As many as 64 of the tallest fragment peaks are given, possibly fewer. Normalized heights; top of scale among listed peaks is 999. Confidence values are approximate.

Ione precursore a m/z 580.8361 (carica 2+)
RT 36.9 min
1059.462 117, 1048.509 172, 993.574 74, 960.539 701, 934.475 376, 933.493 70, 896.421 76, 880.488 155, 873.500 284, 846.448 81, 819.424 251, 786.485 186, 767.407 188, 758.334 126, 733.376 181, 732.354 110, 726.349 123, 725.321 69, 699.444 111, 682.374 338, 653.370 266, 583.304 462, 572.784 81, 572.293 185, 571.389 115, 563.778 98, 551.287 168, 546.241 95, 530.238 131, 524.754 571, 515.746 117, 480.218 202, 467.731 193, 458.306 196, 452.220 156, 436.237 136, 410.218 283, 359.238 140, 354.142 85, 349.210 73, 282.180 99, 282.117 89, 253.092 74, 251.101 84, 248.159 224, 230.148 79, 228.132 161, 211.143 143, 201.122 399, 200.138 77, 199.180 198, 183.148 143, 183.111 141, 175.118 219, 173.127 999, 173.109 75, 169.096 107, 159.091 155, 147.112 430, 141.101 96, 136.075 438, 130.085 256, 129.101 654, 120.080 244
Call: SLSSSQLVALR
Assignment confidence: 0.99
Could also be: nothing close
Mods: none
Molecular formula: C49H89N15O17
Order not shown by the fragments: S1-L2, A9-L10
What each peak is:
175.118	y1
359.238	y3
458.306	y4
571.389	y5
699.444	y6
786.485	y7
960.539	y9
201.122	b2
183.111	b2-H2O
173.127	a2

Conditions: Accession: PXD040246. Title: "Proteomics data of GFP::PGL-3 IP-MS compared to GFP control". Organism: Caenorhabditis elegans. Experimental condition: material: embryos; treatment: heat stress (26 °C); extract: GFP-Trap immunoprecipitation. The peptides result from digestion with trypsin. Spectra from Orbitrap Exploris 480, fragmentation method HCD.